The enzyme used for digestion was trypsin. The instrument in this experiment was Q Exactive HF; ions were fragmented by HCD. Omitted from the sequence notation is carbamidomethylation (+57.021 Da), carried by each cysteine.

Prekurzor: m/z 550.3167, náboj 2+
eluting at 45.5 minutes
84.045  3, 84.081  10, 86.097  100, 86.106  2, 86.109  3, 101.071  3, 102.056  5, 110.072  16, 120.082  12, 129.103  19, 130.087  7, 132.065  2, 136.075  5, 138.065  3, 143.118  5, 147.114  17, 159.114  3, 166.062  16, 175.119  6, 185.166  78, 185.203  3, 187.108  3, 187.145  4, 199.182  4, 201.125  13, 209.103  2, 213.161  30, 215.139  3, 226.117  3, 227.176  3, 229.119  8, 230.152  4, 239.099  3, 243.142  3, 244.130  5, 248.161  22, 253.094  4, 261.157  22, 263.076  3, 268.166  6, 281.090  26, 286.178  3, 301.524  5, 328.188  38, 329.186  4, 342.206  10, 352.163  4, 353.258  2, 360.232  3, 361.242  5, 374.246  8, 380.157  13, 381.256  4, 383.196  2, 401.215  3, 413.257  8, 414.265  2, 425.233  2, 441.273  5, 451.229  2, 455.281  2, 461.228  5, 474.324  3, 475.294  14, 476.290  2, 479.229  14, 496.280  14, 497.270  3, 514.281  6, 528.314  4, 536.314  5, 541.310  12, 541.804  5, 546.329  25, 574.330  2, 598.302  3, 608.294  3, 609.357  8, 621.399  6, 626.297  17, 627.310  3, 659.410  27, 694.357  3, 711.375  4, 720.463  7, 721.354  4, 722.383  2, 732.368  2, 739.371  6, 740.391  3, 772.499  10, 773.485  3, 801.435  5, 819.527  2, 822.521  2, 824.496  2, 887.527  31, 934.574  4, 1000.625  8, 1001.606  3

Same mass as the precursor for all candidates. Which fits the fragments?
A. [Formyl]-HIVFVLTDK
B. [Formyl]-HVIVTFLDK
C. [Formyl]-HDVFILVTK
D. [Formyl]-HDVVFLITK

Option D, [Formyl]-HDVVFLITK.

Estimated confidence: strong
What each peak is: immonium K-NH3 at 84.081, immonium L/I at 86.097, immonium H at 110.072, immonium F at 120.082, y1-H2O at 129.103, y1-NH3 at 130.087, a1 at 138.065, y1 at 147.114, b1 at 166.062, y2-H2O at 230.152, y2 at 248.161, a2 at 253.094, b2-H2O at 263.076, b2 at 281.090, a3 at 352.163, int(VFL) at 360.232, y3 at 361.242, int(FLI) at 374.246, b3 at 380.157, a4 at 451.229, y4 at 474.324, int(FLIT) at 475.294, b4 at 479.229, p-H2O^2 at 541.310, p-NH3^2 at 541.804, a5 at 598.302, b5-H2O at 608.294, y5 at 621.399, b5 at 626.297, y6 at 720.463, b6-H2O at 721.354, b6 at 739.371, y7 at 819.527, y8 at 934.574